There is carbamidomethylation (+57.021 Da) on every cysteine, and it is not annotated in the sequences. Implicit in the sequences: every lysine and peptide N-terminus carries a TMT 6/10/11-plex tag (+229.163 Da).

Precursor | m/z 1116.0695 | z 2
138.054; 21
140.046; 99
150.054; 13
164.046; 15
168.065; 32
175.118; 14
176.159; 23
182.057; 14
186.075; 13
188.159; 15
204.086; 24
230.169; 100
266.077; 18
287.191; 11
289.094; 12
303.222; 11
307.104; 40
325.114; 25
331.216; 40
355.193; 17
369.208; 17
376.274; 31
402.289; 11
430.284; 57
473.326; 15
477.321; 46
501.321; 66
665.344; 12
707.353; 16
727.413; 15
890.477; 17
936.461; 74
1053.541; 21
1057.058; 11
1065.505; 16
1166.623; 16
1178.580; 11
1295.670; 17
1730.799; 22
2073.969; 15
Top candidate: TVAPEYYLEPCSDTK
Reliability: 99%
Formula: C94[13C]8H157N19[15N]2O32S
Explained intensity: 55%
Bonds covered: 10 of 14
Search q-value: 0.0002
Protein: Splicing factor Cactin C-terminal domain-containing protein (NEMVEDRAFT_v1g110276, A7S9T3)
Residues: 38-52
Interpreted peaks:
230.17: cleaved tag
303.22: a1
331.22: b1
376.27: y1
402.29: a2
430.28: b2
473.33: a3
477.32: y2
501.32: b3
727.41: b5
890.48: b6
936.46: y6
1053.54: b7
1065.51: y7
1166.62: b8
1178.58: y8
1295.67: b9
1730.80: y12

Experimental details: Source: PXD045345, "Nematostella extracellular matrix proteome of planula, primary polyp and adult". The sample was obtained from Nematostella vectensis. Experimental condition: material: decellularized mesoglea (extracellular matrix). enzyme=trypsin. Data were collected on Q Exactive.